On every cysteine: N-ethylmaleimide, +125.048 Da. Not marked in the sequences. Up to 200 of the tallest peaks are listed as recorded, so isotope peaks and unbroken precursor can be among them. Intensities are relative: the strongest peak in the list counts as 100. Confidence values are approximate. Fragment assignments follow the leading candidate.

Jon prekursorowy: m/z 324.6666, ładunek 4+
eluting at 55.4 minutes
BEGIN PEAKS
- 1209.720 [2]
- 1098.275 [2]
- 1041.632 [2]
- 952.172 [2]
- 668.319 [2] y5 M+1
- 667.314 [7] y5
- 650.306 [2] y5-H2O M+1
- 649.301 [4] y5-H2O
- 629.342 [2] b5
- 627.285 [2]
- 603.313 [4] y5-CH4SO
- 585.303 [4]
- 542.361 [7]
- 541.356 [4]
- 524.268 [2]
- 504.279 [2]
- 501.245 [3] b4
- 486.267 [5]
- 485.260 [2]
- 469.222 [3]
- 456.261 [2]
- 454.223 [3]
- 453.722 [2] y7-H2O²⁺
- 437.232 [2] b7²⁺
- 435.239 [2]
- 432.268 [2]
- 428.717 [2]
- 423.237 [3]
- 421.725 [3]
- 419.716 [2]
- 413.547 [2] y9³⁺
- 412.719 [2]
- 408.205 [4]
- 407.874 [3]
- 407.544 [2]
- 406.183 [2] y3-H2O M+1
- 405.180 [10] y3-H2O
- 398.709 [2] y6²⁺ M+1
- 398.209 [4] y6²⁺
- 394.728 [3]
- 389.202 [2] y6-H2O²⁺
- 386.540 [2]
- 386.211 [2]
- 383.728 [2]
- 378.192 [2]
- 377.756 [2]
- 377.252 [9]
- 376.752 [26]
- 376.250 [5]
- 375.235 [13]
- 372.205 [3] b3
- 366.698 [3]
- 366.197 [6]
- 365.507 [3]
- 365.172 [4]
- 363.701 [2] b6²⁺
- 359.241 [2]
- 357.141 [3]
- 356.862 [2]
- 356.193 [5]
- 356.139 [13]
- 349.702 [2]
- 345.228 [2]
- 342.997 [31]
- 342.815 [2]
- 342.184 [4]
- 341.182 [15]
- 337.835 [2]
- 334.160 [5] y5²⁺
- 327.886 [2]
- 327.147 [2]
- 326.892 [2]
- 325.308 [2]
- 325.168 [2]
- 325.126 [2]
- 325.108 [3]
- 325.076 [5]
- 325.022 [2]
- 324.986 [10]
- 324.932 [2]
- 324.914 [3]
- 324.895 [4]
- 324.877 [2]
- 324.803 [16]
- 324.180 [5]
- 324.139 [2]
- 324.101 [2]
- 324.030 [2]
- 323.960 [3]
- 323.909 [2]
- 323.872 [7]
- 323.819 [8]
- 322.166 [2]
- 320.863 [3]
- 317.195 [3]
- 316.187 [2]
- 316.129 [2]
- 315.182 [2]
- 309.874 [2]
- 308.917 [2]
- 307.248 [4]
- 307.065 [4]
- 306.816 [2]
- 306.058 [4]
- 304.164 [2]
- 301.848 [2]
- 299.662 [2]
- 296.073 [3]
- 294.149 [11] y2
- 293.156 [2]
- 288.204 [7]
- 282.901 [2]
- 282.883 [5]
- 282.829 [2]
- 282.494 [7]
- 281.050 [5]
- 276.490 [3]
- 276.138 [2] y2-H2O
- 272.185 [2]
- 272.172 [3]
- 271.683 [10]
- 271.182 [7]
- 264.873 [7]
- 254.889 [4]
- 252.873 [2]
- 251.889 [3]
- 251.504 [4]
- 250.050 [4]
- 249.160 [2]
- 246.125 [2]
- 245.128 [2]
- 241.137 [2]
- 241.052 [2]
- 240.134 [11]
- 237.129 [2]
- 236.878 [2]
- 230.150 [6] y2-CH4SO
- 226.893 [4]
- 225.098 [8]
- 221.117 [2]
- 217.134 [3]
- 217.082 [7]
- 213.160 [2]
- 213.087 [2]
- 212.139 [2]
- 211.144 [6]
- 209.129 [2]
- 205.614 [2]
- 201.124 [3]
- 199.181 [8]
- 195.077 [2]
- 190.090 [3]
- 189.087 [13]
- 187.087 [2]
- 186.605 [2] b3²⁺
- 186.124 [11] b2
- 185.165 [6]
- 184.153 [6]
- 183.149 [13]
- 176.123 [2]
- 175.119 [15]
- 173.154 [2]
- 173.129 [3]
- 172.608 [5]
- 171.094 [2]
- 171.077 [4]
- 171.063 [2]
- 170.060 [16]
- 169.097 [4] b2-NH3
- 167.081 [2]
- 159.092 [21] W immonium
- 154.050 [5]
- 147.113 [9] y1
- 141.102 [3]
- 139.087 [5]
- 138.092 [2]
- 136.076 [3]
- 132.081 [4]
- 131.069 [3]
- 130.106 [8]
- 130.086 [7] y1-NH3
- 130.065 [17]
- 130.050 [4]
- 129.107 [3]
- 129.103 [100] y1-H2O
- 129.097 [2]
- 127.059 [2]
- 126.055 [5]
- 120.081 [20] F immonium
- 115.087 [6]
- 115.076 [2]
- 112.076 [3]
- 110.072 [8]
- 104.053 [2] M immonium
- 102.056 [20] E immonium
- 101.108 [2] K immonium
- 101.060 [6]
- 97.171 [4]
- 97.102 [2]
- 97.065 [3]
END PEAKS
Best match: GKWEKPFEM(ox)K
Assignment confidence: 0.99
Modified residues: oxidation on M9; Calculated monoisotopic mass: 1294.6380 Da; Precursor error: -0.5 ppm; Matched intensity: 28%; Backbone bonds with an ion: 9 of 9; Protein match: Alpha-1-antiproteinase (SERPINA1, P34955); Neutral mass: 1294.637 Da; Order not fixed by the main ion series: none

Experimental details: Sampled organism(s): Drosophila melanogaster. Sample details: strain: S2R+; material: cells; genotype: control knockdown (lacZ dsRNA). The sample was digested using trypsin. MS2 spectra: HCD, acquired on Q Exactive Plus.